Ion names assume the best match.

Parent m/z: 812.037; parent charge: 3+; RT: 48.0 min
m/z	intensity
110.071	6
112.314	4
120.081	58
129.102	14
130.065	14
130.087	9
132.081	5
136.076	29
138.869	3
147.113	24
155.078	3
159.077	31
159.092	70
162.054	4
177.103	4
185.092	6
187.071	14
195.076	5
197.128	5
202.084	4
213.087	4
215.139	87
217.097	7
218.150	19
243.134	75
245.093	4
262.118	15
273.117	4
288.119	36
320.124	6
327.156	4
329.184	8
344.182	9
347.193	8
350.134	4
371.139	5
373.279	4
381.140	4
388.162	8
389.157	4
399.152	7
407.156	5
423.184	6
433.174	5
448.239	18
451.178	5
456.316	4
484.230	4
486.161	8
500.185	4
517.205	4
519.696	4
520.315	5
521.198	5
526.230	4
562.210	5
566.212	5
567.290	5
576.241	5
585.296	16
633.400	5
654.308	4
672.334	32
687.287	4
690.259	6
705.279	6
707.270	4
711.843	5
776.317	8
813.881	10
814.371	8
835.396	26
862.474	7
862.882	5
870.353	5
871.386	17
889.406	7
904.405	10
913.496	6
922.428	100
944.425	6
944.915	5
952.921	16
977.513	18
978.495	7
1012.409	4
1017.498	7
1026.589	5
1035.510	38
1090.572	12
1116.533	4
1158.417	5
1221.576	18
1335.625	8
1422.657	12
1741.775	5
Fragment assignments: imm. H = 110.07, imm. F = 120.08, y1-H2O = 129.10, y1-NH3 = 130.09, imm. Y = 136.08, y1 = 147.11, internal-TG = 159.08, imm. W = 159.09, internal-GE = 187.07, internal-SN = 202.08, a2 = 215.14, y2 = 218.15, b2 = 243.13, internal-ETG = 288.12, internal-N(deam)GF = 320.12, y3-H2O = 329.18, b3 = 344.18, y3 = 347.19, internal-GEY = 350.13, internal-SNW = 388.16, internal-N(deam)GFS = 407.16, y4 = 448.24, y5-H2O = 567.29, y5 = 585.30, y6-H2O = 654.31, y6 = 672.33, y12++ = 711.84, y14++ = 813.88, y7 = 835.40, y15-NH3++ = 862.88, y15++ = 871.39, y8-H2O = 904.41, y8 = 922.43, y16-NH3++ = 944.43, y16++ = 952.92, b9 = 1012.41, y9-H2O = 1017.50, y9 = 1035.51, y10 = 1221.58, y11 = 1335.63, y12 = 1422.66, y15 = 1741.78
Candidates, best first:
#1 LETGEYN(deam)GFSNWISYSHTEAK - weak, 50%
#2 LETGEYN(deam)GFSNWLSYSHTEAK - weak, 50%
The sequence fits with Ile and with Leu.
Measured neutral mass: 2433.089 Da

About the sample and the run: Digestion enzyme: trypsin. Note that the data were acquired on Q Exactive with HCD fragmentation.